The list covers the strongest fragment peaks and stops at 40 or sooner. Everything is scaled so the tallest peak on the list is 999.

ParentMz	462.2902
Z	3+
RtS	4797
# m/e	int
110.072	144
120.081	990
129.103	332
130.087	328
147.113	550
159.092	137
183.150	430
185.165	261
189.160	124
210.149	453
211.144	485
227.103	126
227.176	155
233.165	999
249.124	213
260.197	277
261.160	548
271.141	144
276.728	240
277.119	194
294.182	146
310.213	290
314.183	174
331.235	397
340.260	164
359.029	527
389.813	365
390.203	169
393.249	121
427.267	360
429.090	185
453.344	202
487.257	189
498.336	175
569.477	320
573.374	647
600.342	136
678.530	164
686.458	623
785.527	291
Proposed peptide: LFEPLVIK(+114.04)ALK, confident
PTMs: a diglycine remnant of ubiquitin on K8
Elemental formula: C67H113N15O16
Theoretical neutral mass: 1383.8490 Da
Share of listed intensity explained: 70%
Cleavages seen: 9 of 10
Precursor neutral mass: 1383.849 Da
Peak identities:
  147.11 y1
  260.20 y2
  331.24 y3
  573.37 y4
  686.46 y5
  785.53 y6
  498.34 y8^2
  261.16 b2
  390.20 b3
  487.26 b4
  600.34 b5
  129.10 y1-H2O
  130.09 y1-NH3
  233.17 a2
  183.15 int(PL-CO)
  211.14 int(PL)
  227.10 int(EP)
  249.12 int(FE-CO)
  277.12 int(FE)
  310.21 int(PLV)
  314.18 int(K(+114.04)A)
  427.27 int(IK(+114.04)A)
  120.08 imm(F)

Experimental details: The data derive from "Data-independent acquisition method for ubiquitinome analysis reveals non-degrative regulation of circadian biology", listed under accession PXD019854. Organism(s): Homo sapiens. The sample: strain: U2OS; material: cells; treatment: MG132 (proteasome inhibitor); dose: 10 µM; time: 4 h; medium: DMEM with 10% fetal bovine serum; extract: diGly (K-ε-GG) antibody enrichment; fraction: pool P1. Protease used: trypsin. Mass spectrometer: Q Exactive. Fragmentation method: HCD.